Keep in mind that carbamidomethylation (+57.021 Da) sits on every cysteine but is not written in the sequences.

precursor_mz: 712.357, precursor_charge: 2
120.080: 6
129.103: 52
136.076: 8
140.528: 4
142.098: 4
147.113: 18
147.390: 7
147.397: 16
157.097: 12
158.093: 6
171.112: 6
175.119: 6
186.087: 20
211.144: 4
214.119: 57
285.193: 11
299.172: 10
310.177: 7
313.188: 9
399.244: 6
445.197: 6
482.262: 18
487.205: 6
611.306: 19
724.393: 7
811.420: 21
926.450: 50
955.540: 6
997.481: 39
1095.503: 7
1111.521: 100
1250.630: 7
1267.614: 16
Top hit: [Carbamyl]-LGVNADSIEATYK
Estimated confidence: highly likely, 85%
Chemical formula: C61H98N16O23 | Share of listed intensity explained: 84% | Bonds covered: 11 of 12 | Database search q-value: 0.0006
What each peak is: a1 at 129.103; immonium Y at 136.076; y1 at 147.113; b1 at 157.097; int(NA-CO) at 158.093; int(NA) at 186.087; b2 at 214.119; a3 at 285.193; y2 at 310.177; b3 at 313.188; int(DSIE) at 445.197; y4 at 482.262; y5 at 611.306; y6 at 724.393; y7 at 811.420; y8 at 926.450; y9 at 997.481; y10 at 1111.521; y12 at 1267.614

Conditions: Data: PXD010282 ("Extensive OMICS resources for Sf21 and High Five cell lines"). The study covers Spodoptera frugiperda and Trichoplusia ni. Sample details: strain: High Five; material: cells; extract: tryptic peptides, high pH reversed-phase prefractionated; method: MaxQuant Andromeda peak list, HCD FTMS. Peptides were produced with trypsin as the protease. Fragments with a clear isotope pattern were recalculated as singly charged ions.